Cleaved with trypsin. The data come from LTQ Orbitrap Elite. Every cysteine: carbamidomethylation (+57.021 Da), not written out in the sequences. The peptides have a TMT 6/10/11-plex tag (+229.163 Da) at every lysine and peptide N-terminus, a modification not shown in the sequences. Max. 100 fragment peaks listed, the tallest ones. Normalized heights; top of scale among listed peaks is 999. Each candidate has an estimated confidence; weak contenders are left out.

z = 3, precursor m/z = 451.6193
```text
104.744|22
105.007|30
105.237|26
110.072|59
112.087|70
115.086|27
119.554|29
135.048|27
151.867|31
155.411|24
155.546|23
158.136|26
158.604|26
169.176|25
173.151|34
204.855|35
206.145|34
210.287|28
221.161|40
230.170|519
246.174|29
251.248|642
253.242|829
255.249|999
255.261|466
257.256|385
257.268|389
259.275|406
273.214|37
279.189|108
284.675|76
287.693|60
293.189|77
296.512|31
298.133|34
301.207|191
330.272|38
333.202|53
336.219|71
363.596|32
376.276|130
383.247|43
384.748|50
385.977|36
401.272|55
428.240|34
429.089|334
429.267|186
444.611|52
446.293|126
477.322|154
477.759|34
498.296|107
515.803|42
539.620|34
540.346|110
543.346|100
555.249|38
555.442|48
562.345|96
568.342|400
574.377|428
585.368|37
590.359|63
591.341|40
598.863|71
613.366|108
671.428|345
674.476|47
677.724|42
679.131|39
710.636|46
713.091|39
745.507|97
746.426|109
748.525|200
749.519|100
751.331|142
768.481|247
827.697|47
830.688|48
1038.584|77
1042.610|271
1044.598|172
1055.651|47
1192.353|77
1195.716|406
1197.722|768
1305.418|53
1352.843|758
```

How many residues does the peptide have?
8 residues.

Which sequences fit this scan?
1) AQRPPPTK - near certain

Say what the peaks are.
mz,ion
376.276,y1
477.322,y2
574.377,y3
287.693,y3^2
671.428,y4
336.219,y4^2
768.481,y5
384.748,y5^2
301.207,b1
429.267,b2
585.368,b3
293.189,b3^2
568.342,b3-17
284.675,b3-17^2
333.202,b4-17^2
273.214,a1
401.272,a2
1352.843,p
112.087,immonium R-17
230.170,cleaved tag

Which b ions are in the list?
b1, b2 and b3.

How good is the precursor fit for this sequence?
Expected m/z 451.6187; deviation +1.4 ppm.

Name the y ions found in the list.
y1, y2, y3, y4 and y5.